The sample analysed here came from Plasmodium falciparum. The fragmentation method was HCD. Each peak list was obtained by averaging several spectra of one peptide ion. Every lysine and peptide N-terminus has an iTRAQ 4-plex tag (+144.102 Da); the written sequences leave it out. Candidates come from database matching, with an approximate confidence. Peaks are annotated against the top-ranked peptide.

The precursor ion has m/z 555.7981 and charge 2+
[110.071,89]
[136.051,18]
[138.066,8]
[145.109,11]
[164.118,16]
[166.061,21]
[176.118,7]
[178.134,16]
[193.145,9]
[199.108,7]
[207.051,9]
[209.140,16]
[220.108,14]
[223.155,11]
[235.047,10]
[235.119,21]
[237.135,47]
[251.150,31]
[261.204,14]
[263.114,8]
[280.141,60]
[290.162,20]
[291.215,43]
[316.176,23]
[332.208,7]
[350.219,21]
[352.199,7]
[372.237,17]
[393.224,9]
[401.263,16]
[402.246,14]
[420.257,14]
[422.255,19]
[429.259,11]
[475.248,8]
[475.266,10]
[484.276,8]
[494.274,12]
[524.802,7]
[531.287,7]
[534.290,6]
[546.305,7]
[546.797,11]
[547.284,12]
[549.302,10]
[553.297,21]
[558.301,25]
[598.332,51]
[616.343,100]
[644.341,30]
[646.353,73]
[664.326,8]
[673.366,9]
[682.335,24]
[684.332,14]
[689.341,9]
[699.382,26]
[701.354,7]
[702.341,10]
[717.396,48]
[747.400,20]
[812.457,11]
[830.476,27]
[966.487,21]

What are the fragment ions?
y1 +K (291.215), y2 +M (422.255), y3 +M (553.297), y4 +E (682.335), b2 +GN (316.176), b3 +I (429.259), b4 +E (558.301), b5 +M (689.341), y4-H2O (664.326), a3 (401.263), precursor-H2O²⁺ (546.797), precursor-NH3²⁺ (547.284), whole tag (145.109)

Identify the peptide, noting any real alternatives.
#1 GNIEMMK	99%

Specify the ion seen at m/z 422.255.
It is y2 at m/z 422.255: the last 2 residues (MK), charge 1+.

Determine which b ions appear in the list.
b2, b3, b4 and b5.

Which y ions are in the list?
y1, y2, y3 and y4.